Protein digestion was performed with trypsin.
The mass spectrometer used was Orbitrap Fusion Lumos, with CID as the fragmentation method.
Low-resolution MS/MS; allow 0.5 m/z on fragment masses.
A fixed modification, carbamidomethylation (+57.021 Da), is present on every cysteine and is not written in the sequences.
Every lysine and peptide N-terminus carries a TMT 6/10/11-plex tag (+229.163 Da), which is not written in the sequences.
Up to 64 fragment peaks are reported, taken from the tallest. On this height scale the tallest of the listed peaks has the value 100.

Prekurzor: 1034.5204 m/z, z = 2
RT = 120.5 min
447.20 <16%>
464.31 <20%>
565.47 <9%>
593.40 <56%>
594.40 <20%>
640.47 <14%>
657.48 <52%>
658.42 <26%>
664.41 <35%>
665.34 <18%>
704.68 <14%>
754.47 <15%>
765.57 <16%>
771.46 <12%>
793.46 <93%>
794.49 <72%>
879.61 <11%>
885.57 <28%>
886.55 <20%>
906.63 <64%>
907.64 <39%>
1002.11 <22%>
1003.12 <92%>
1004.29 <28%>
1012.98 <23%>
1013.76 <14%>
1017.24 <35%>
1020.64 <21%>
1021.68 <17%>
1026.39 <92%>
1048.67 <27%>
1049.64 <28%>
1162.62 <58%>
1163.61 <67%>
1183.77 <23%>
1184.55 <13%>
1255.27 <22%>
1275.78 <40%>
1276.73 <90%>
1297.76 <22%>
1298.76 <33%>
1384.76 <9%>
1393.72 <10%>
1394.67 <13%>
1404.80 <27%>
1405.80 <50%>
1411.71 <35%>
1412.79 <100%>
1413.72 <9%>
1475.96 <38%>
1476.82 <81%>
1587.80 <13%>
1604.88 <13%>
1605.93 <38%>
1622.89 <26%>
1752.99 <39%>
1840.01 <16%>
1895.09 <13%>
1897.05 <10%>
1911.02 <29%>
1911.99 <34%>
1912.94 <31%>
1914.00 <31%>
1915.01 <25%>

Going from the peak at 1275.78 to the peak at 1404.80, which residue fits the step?
Gap: 129.02 | Match: glutamate (E) | Residue mass: 129.04

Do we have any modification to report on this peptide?
None.

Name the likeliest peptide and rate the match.
SFEAEINYNNPLGTGGR 99%

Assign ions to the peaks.
y5 447.20; b2 464.31; a3 565.47; b3 593.40; b3 iso1 594.40; y7-NH3 640.47; y7 657.48; y7 iso1 658.42; b4 664.41; b4 iso1 665.34; y8-NH3 754.47; a5 765.57; y8 771.46; b5 793.46; y9 885.57; y9 iso1 886.55; b6 906.63; b6 iso1 907.64; b7 1020.64; b7 iso1 1021.68; precursor-NH3 2+ 1026.39; y10 1048.67; y11 1162.62; b8 1183.77; y12 1275.78; b9 1297.76; b10-H2O 1393.72; b10-NH3 1394.67; y13 1404.80; b10 1411.71; y14 1475.96; y15-NH3 1587.80; y15 1604.88

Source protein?
Ubiquitin carboxyl-terminal hydrolase 19 (USP19, O94966), residues 529 to 545.

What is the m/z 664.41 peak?
Ion b4 is the peak at m/z 664.41: the first 4 residues (SFEA), charge 1+.

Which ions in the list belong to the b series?
b2, b3, b4, b5, b6, b7, b8, b9 and b10.